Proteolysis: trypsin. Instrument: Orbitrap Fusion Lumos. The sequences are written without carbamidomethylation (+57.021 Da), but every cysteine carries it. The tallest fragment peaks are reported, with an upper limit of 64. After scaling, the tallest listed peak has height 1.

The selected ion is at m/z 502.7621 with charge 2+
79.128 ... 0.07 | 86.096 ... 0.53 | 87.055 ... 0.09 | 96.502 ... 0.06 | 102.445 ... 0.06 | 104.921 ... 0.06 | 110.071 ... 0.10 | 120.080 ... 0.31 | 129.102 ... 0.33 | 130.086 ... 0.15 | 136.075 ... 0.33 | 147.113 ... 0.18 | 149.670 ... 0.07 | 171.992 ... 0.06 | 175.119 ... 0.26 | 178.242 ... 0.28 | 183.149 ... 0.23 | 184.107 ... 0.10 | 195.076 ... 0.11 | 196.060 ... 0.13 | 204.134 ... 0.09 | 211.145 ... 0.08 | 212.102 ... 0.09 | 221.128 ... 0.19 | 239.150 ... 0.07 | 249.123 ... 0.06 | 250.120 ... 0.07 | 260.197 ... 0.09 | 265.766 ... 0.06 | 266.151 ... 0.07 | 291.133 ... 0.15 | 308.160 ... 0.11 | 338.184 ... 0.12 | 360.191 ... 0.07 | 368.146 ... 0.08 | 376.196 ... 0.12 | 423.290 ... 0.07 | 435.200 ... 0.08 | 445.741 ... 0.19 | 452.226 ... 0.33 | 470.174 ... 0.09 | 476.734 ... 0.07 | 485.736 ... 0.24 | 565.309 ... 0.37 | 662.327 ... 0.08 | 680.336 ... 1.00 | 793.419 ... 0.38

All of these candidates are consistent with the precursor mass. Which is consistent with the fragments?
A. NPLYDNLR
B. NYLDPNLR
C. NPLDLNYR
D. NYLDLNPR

Option C, NPLDLNYR. Ion types: b and y; matched: 5 for A, 2 for B, 8 for C and 2 for D.

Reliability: very strong
Peak labels:
86.10,imm(L/I)
87.06,a1
136.08,imm(Y)
175.12,y1
183.15,internal PL-CO
184.11,a2
195.08,b2-NH3
211.15,internal PL
212.10,b2
308.16,b3-NH3
338.18,y2
435.20,y3-NH3
445.74,y7^2
452.23,y3
565.31,y4
662.33,y5-H2O
680.34,y5
793.42,y6